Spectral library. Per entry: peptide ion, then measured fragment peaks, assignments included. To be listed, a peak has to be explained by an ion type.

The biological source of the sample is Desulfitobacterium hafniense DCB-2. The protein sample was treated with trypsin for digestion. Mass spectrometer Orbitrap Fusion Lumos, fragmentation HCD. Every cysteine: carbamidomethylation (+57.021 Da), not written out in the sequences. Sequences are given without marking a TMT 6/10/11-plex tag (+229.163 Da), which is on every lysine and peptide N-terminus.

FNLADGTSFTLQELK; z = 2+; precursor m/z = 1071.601
<pre>
Mz=120.081 | rel_int=4.88 | id=Imm-F
Mz=230.171 | rel_int=100.00 | id=whole tag
Mz=349.245 | rel_int=19.68 | id=a1
Mz=371.194 | rel_int=2.96 | id=LQE internal
Mz=376.277 | rel_int=43.21 | id=y1
Mz=377.240 | rel_int=29.79 | id=b1
Mz=463.289 | rel_int=13.96 | id=a2
Mz=489.362 | rel_int=30.81 | id=y2
Mz=491.284 | rel_int=57.37 | id=b2
Mz=576.373 | rel_int=27.86 | id=a3
Mz=600.394 | rel_int=4.65 | id=y3-H2O
Mz=604.368 | rel_int=30.64 | id=b3
Mz=618.405 | rel_int=19.78 | id=y3
Mz=647.410 | rel_int=4.32 | id=a4
Mz=675.406 | rel_int=20.76 | id=b4
Mz=729.439 | rel_int=6.54 | id=y4-NH3
Mz=746.464 | rel_int=17.11 | id=y4
Mz=773.407 | rel_int=3.68 | id=b5-NH3
Mz=790.433 | rel_int=58.84 | id=b5
Mz=847.455 | rel_int=10.80 | id=b6
Mz=859.549 | rel_int=11.19 | id=y5
Mz=920.508 | rel_int=6.41 | id=a7
Mz=948.503 | rel_int=11.12 | id=b7
Mz=960.597 | rel_int=10.61 | id=y6
Mz=1017.525 | rel_int=7.15 | id=b8-H2O
Mz=1035.535 | rel_int=11.19 | id=b8
Mz=1063.096 | rel_int=5.06 | id=prec-NH3++
Mz=1107.665 | rel_int=4.47 | id=y7
Mz=1108.669 | rel_int=5.48 | id=y7 iso1
Mz=1154.609 | rel_int=5.46 | id=a9
Mz=1164.593 | rel_int=3.96 | id=b9-H2O
Mz=1182.604 | rel_int=6.79 | id=b9
Mz=1183.607 | rel_int=8.97 | id=b9 iso1
Mz=1194.698 | rel_int=5.70 | id=y8
Mz=1195.701 | rel_int=6.28 | id=y8 iso1
Mz=1265.640 | rel_int=4.58 | id=b10-H2O
Mz=1283.652 | rel_int=8.31 | id=b10
Mz=1284.655 | rel_int=11.91 | id=b10 iso1
Mz=1352.766 | rel_int=10.30 | id=y10
Mz=1467.792 | rel_int=3.02 | id=y11
</pre>
Assignment confidence: almost certain, 99%

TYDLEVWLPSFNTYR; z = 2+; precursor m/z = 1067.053
<pre>
Mz=120.081 | rel_int=5.14 | id=Imm-F
Mz=136.076 | rel_int=9.02 | id=Imm-Y
Mz=158.093 | rel_int=6.49 | id=y1-NH3
Mz=159.092 | rel_int=23.46 | id=Imm-W
Mz=167.082 | rel_int=4.23 | id=PS-H2O internal
Mz=175.120 | rel_int=29.44 | id=y1
Mz=185.093 | rel_int=7.28 | id=PS internal
Mz=230.171 | rel_int=55.86 | id=whole tag
Mz=265.119 | rel_int=4.81 | id=TY internal
Mz=303.224 | rel_int=22.14 | id=a1
Mz=314.151 | rel_int=5.49 | id=PSF-H2O internal
Mz=321.157 | rel_int=9.95 | id=y2-NH3
Mz=331.219 | rel_int=38.28 | id=b1
Mz=332.162 | rel_int=5.01 | id=PSF internal
Mz=338.183 | rel_int=11.48 | id=y2
Mz=358.162 | rel_int=4.91 | id=DLE internal
Mz=415.200 | rel_int=4.13 | id=EVW internal
Mz=439.233 | rel_int=4.91 | id=y3
Mz=446.205 | rel_int=12.45 | id=PSFN internal
Mz=466.288 | rel_int=7.24 | id=a2
Mz=494.284 | rel_int=9.22 | id=b2
Mz=521.227 | rel_int=4.33 | id=YDLE internal
Mz=536.248 | rel_int=10.45 | id=y4-NH3
Mz=609.310 | rel_int=100.00 | id=b3
Mz=700.344 | rel_int=4.66 | id=y5
Mz=710.317 | rel_int=5.05 | id=PSFNTY internal
Mz=722.395 | rel_int=23.60 | id=b4
Mz=823.443 | rel_int=17.05 | id=a5
Mz=851.437 | rel_int=96.19 | id=b5
Mz=867.404 | rel_int=12.35 | id=y7-NH3
Mz=884.428 | rel_int=33.54 | id=y7
Mz=922.513 | rel_int=7.77 | id=a6
Mz=950.505 | rel_int=44.41 | id=b6
Mz=997.513 | rel_int=10.22 | id=y8
Mz=1108.592 | rel_int=6.88 | id=a7
Mz=1109.592 | rel_int=7.37 | id=a7 iso1
Mz=1136.585 | rel_int=18.27 | id=b7
Mz=1183.592 | rel_int=16.04 | id=y9
Mz=1249.669 | rel_int=5.47 | id=b8
Mz=1282.660 | rel_int=15.41 | id=y10
Mz=1283.662 | rel_int=19.24 | id=y10 iso1
Mz=1411.700 | rel_int=5.78 | id=y11
Mz=1507.775 | rel_int=4.69 | id=y12-NH3
Mz=1524.785 | rel_int=10.89 | id=y12
</pre>
Assignment confidence: almost certain, 99%

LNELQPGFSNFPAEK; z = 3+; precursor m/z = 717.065
<pre>
Mz=101.071 | rel_int=4.47 | id=Imm-Q
Mz=120.081 | rel_int=31.23 | id=Imm-F
Mz=141.103 | rel_int=6.05 | id=PA-CO internal
Mz=155.082 | rel_int=18.70 | id=PG internal
Mz=169.098 | rel_int=4.79 | id=PA internal
Mz=202.083 | rel_int=7.32 | id=SN internal
Mz=230.171 | rel_int=58.69 | id=whole tag
Mz=302.151 | rel_int=7.50 | id=PGF internal
Mz=315.260 | rel_int=5.15 | id=a1
Mz=337.209 | rel_int=13.70 | id=y4++
Mz=343.255 | rel_int=10.74 | id=b1
Mz=349.152 | rel_int=4.68 | id=FSN internal
Mz=376.277 | rel_int=51.81 | id=y1
Mz=389.183 | rel_int=6.41 | id=PGFS internal
Mz=457.299 | rel_int=15.97 | id=b2
Mz=487.310 | rel_int=4.51 | id=y2-H2O
Mz=503.227 | rel_int=6.40 | id=PGFSN internal
Mz=505.320 | rel_int=31.10 | id=y2
Mz=558.347 | rel_int=11.84 | id=a3
Mz=576.358 | rel_int=27.76 | id=y3
Mz=586.342 | rel_int=64.26 | id=b3
Mz=650.296 | rel_int=9.28 | id=PGFSNF internal
Mz=671.431 | rel_int=9.05 | id=a4
Mz=673.411 | rel_int=100.00 | id=y4
Mz=699.426 | rel_int=50.83 | id=b4
Mz=799.491 | rel_int=19.52 | id=a5
Mz=820.481 | rel_int=7.75 | id=y5
Mz=827.486 | rel_int=79.25 | id=b5
Mz=934.524 | rel_int=4.63 | id=y6
Mz=981.561 | rel_int=14.42 | id=b7
Mz=1021.556 | rel_int=6.05 | id=y7
</pre>
Assignment confidence: almost certain, 99%

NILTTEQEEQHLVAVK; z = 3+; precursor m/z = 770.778
<pre>
Mz=101.071 | rel_int=6.25 | id=Imm-Q
Mz=102.056 | rel_int=6.15 | id=Imm-E
Mz=110.072 | rel_int=69.43 | id=Imm-H
Mz=213.088 | rel_int=4.06 | id=TE-H2O internal
Mz=223.157 | rel_int=16.19 | id=HL-CO internal
Mz=230.172 | rel_int=38.09 | id=whole tag
Mz=231.099 | rel_int=6.46 | id=TE internal
Mz=240.099 | rel_int=12.45 | id=EQ-H2O internal
Mz=251.152 | rel_int=17.22 | id=HL internal
Mz=258.110 | rel_int=15.14 | id=EQ internal
Mz=266.126 | rel_int=5.05 | id=QH internal
Mz=316.220 | rel_int=5.58 | id=a1
Mz=344.216 | rel_int=32.42 | id=b1
Mz=350.221 | rel_int=4.60 | id=HLV internal
Mz=359.158 | rel_int=4.24 | id=TEQ internal
Mz=369.143 | rel_int=7.04 | id=EQE-H2O internal
Mz=376.279 | rel_int=66.55 | id=y1
Mz=379.211 | rel_int=4.19 | id=QHL internal
Mz=387.154 | rel_int=7.15 | id=EQE internal
Mz=395.170 | rel_int=5.29 | id=EQH internal
Mz=421.259 | rel_int=3.92 | id=HLVA internal
Mz=429.306 | rel_int=17.68 | id=a2
Mz=448.304 | rel_int=4.21 | id=y6++
Mz=457.301 | rel_int=46.12 | id=b2
Mz=475.348 | rel_int=45.73 | id=y2
Mz=546.386 | rel_int=89.75 | id=y3
Mz=570.386 | rel_int=51.86 | id=b3
Mz=645.455 | rel_int=100.00 | id=y4
Mz=653.424 | rel_int=8.17 | id=b4-H2O
Mz=671.434 | rel_int=38.09 | id=b4
Mz=754.472 | rel_int=13.34 | id=b5-H2O
Mz=758.540 | rel_int=46.97 | id=y5
Mz=768.390 | rel_int=4.98 | id=b11-NH3++
Mz=772.483 | rel_int=24.19 | id=b5
Mz=776.900 | rel_int=11.37 | id=b11++
Mz=833.442 | rel_int=4.44 | id=b12++
Mz=873.531 | rel_int=5.68 | id=a6
Mz=883.515 | rel_int=6.79 | id=b6-H2O
Mz=895.600 | rel_int=13.09 | id=y6
Mz=901.526 | rel_int=35.91 | id=b6
Mz=1029.585 | rel_int=20.97 | id=b7
Mz=1158.629 | rel_int=18.81 | id=b8
Mz=1287.672 | rel_int=21.33 | id=b9
Mz=1387.736 | rel_int=4.49 | id=a10
Mz=1415.731 | rel_int=21.09 | id=b10
</pre>
Assignment confidence: almost certain, 99%

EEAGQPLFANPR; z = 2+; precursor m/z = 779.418
<pre>
Mz=120.081 | rel_int=10.07 | id=Imm-F
Mz=158.093 | rel_int=6.45 | id=y1-NH3
Mz=175.120 | rel_int=9.61 | id=y1
Mz=183.150 | rel_int=13.01 | id=PL-CO internal
Mz=186.088 | rel_int=5.45 | id=GQ internal
Mz=211.145 | rel_int=11.19 | id=PL internal
Mz=226.119 | rel_int=4.82 | id=QP internal
Mz=230.171 | rel_int=36.38 | id=whole tag
Mz=255.146 | rel_int=36.50 | id=y2-NH3
Mz=272.173 | rel_int=24.04 | id=y2
Mz=331.219 | rel_int=17.07 | id=a1
Mz=358.214 | rel_int=10.36 | id=PLF internal
Mz=359.214 | rel_int=26.27 | id=b1
Mz=369.190 | rel_int=16.33 | id=y3-NH3
Mz=386.216 | rel_int=5.53 | id=y3
Mz=429.251 | rel_int=7.47 | id=PLFA internal
Mz=457.254 | rel_int=7.39 | id=y4
Mz=460.263 | rel_int=12.95 | id=a2
Mz=488.258 | rel_int=31.40 | id=b2
Mz=531.300 | rel_int=5.71 | id=a3
Mz=543.295 | rel_int=9.84 | id=PLFAN internal
Mz=559.295 | rel_int=17.98 | id=b3
Mz=604.323 | rel_int=6.95 | id=y5
Mz=616.317 | rel_int=24.44 | id=b4
Mz=716.381 | rel_int=28.04 | id=a5
Mz=726.363 | rel_int=3.34 | id=b5-H2O
Mz=744.376 | rel_int=100.00 | id=b5
Mz=770.413 | rel_int=3.52 | id=prec-H2O++
Mz=797.435 | rel_int=6.10 | id=y7-NH3
Mz=814.460 | rel_int=37.95 | id=y7
Mz=841.429 | rel_int=6.31 | id=b6
Mz=926.518 | rel_int=7.36 | id=a7
Mz=942.519 | rel_int=4.52 | id=y8
Mz=954.513 | rel_int=25.50 | id=b7
Mz=999.541 | rel_int=19.26 | id=y9
Mz=1070.578 | rel_int=32.62 | id=y10
Mz=1073.587 | rel_int=5.48 | id=a8
Mz=1101.583 | rel_int=9.96 | id=b8
Mz=1172.619 | rel_int=6.68 | id=b9
Mz=1181.609 | rel_int=3.19 | id=y11-H2O
Mz=1199.621 | rel_int=26.37 | id=y11
Mz=1286.662 | rel_int=5.59 | id=b10
</pre>
Assignment confidence: almost certain, 99%

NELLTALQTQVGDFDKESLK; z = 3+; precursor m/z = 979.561
<pre>
Mz=101.071 | rel_int=5.06 | id=Imm-Q
Mz=197.129 | rel_int=4.85 | id=LT-H2O internal
Mz=215.139 | rel_int=6.05 | id=LT internal
Mz=230.114 | rel_int=8.18 | id=QT internal
Mz=230.171 | rel_int=99.71 | id=whole tag
Mz=242.150 | rel_int=9.88 | id=LQ internal
Mz=316.219 | rel_int=11.32 | id=a1
Mz=344.214 | rel_int=27.61 | id=b1
Mz=376.277 | rel_int=46.70 | id=y1
Mz=445.262 | rel_int=33.67 | id=a2
Mz=473.257 | rel_int=100.00 | id=b2
Mz=489.361 | rel_int=14.50 | id=y2
Mz=531.851 | rel_int=38.33 | id=y5++
Mz=558.346 | rel_int=19.51 | id=a3
Mz=576.394 | rel_int=30.91 | id=y3
Mz=586.342 | rel_int=89.60 | id=b3
Mz=662.900 | rel_int=26.59 | id=y7++
Mz=671.431 | rel_int=8.47 | id=a4
Mz=699.426 | rel_int=67.92 | id=b4
Mz=705.436 | rel_int=15.84 | id=y4
Mz=748.925 | rel_int=6.31 | id=y9++
Mz=772.479 | rel_int=7.50 | id=a5
Mz=782.464 | rel_int=31.35 | id=b5-H2O
Mz=798.456 | rel_int=9.41 | id=y10++
Mz=800.473 | rel_int=55.62 | id=b5
Mz=843.514 | rel_int=7.64 | id=a6
Mz=853.501 | rel_int=24.94 | id=b6-H2O
Mz=871.511 | rel_int=73.88 | id=b6
Mz=984.595 | rel_int=46.24 | id=b7
Mz=1062.694 | rel_int=24.73 | id=y5
Mz=1112.653 | rel_int=18.55 | id=b8
Mz=1167.665 | rel_int=11.74 | id=y17-NH3++
Mz=1177.721 | rel_int=11.52 | id=y6
Mz=1213.700 | rel_int=6.57 | id=b9
Mz=1324.786 | rel_int=12.30 | id=y7
Mz=1439.814 | rel_int=5.41 | id=y8
Mz=1440.811 | rel_int=7.71 | id=y8 iso1
Mz=1496.837 | rel_int=22.40 | id=y9
</pre>
Assignment confidence: almost certain, 99%